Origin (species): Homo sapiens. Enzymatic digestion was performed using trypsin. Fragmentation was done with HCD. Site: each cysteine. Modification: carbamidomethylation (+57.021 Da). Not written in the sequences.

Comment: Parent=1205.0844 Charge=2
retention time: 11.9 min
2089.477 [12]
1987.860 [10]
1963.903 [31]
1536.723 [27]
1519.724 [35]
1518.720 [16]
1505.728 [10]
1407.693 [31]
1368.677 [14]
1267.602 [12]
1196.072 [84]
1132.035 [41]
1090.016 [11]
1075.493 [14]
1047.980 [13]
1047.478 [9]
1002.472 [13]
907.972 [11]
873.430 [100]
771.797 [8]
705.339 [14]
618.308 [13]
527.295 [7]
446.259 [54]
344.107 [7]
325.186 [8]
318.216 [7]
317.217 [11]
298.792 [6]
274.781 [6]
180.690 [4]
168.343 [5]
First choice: LTQTSGQSTHTHKEPASGDEGIK (90%)
PTMs: none | Molecular formula: C99H161N31O39 | Calculated mass: 2408.1568 Da | Intensity explained: 75% | Bonds covered: 10 of 22 | Protein: Proliferation marker protein Ki-67 (MKI67, P46013) | Location: 2622-2644 | Precursor neutral mass: 2408.154 Da | Residues whose order the peaks leave open: L1-T9, T11-K13, P15-A16, G18-D19
Explained peaks: {"y(3)": 317.217, "b(3)-H2O": 325.186, "y(4)": 446.259, "y(6)": 618.308, "y(7)": 705.339, "y(9)": 873.430, "y(10)": 1002.472, "b(21) 2+": 1075.493, "b(22) 2+": 1132.035, "precursor-H2O 2+": 1196.072, "y(13)": 1368.677, "b(13)": 1407.693, "y(14)": 1505.728, "b(14)-H2O": 1518.720, "b(14)": 1536.723, "b(19)": 1963.903}